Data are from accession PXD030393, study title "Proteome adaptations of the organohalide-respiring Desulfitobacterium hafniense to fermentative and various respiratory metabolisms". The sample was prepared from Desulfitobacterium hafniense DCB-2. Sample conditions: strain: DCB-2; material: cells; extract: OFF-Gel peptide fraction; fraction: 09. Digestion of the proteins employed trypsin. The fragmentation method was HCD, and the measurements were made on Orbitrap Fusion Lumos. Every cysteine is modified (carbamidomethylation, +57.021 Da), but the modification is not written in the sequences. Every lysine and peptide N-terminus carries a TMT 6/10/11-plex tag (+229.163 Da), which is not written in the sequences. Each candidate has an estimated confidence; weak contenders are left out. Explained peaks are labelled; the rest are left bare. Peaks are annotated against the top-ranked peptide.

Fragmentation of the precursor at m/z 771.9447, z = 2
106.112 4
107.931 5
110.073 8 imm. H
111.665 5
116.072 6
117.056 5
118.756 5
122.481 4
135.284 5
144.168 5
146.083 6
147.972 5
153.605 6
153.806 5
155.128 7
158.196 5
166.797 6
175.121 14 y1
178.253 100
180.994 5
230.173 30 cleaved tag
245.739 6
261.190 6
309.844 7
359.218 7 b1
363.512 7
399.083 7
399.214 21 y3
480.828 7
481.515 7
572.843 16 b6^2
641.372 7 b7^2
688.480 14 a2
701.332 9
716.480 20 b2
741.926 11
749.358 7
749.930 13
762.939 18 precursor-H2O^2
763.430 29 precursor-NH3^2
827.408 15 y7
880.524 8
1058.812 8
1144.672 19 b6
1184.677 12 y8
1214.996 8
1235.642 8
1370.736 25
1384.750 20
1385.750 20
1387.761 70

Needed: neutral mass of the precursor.
It is 1541.875 Da, since (m/z − 1.00728) × 2 gives that value.

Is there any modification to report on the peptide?
No, none.

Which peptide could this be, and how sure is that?
EKPTTEHSR (98%)

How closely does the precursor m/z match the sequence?
Taking 771.9357 as the calculated m/z, the error equals +11.7 ppm.

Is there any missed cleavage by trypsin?
No.

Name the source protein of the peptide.
CheW protein (Dhaf_1611, B8FPD4), residues 63 to 71.